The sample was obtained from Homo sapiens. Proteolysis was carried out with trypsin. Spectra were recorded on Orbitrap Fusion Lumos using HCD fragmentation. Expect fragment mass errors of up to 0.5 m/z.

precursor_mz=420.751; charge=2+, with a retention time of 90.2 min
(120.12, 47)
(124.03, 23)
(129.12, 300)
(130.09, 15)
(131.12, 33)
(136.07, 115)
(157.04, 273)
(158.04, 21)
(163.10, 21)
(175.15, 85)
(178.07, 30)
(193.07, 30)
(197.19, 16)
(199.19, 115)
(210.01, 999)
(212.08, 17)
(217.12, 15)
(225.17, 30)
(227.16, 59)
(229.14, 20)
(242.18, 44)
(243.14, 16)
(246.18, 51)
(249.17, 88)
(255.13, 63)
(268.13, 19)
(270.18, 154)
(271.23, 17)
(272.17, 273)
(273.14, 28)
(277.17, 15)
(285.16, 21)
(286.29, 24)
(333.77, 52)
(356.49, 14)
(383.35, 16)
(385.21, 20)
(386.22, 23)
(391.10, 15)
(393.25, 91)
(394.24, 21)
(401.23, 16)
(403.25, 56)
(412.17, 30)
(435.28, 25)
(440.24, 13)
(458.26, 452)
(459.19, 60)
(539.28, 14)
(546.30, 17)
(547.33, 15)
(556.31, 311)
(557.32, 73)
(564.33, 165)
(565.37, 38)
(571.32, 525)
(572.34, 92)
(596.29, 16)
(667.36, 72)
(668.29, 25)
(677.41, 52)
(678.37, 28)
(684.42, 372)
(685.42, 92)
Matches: {"[Carbamyl]-LLIGEPR": "good, 85%"}
PTMs: carbamylation on the N-terminus
Molecular formula: C37H65N11O11
Calculated monoisotopic mass: 839.4865 Da
Backbone bonds with an ion: 5 of 6
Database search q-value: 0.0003
Source protein: Cleavage stimulation factor subunit 2 tau variant (CSTF2T, Q9H0L4)
Residues: 390-396
Precursor neutral mass: 839.487 Da
Order not fixed by the main ion series: G4-E5
Peak assignments:
(120.12, 47) [unassigned]
(124.03, 23) [unassigned]
(129.12, 300) [a1]
(130.09, 15) [unassigned]
(131.12, 33) [unassigned]
(136.07, 115) [unassigned]
(157.04, 273) [b1]
(158.04, 21) [unassigned]
(163.10, 21) [unassigned]
(175.15, 85) [y1]
(178.07, 30) [unassigned]
(193.07, 30) [unassigned]
(197.19, 16) [unassigned]
(199.19, 115) [unassigned]
(210.01, 999) [unassigned]
(212.08, 17) [unassigned]
(217.12, 15) [unassigned]
(225.17, 30) [unassigned]
(227.16, 59) [unassigned]
(229.14, 20) [unassigned]
(242.18, 44) [a2]
(243.14, 16) [unassigned]
(246.18, 51) [unassigned]
(249.17, 88) [unassigned]
(255.13, 63) [y2-NH3]
(268.13, 19) [unassigned]
(270.18, 154) [b2]
(271.23, 17) [unassigned]
(272.17, 273) [y2]
(273.14, 28) [unassigned]
(277.17, 15) [unassigned]
(285.16, 21) [unassigned]
(286.29, 24) [y5++]
(333.77, 52) [unassigned]
(356.49, 14) [unassigned]
(383.35, 16) [unassigned]
(385.21, 20) [unassigned]
(386.22, 23) [unassigned]
(391.10, 15) [unassigned]
(393.25, 91) [unassigned]
(394.24, 21) [unassigned]
(401.23, 16) [unassigned]
(403.25, 56) [unassigned]
(412.17, 30) [unassigned]
(435.28, 25) [unassigned]
(440.24, 13) [unassigned]
(458.26, 452) [y4]
(459.19, 60) [y4 M+1]
(539.28, 14) [unassigned]
(546.30, 17) [unassigned]
(547.33, 15) [unassigned]
(556.31, 311) [unassigned]
(557.32, 73) [unassigned]
(564.33, 165) [unassigned]
(565.37, 38) [unassigned]
(571.32, 525) [y5]
(572.34, 92) [y5 M+1]
(596.29, 16) [unassigned]
(667.36, 72) [y6-NH3]
(668.29, 25) [y6-NH3 M+1]
(677.41, 52) [unassigned]
(678.37, 28) [unassigned]
(684.42, 372) [y6]
(685.42, 92) [y6 M+1]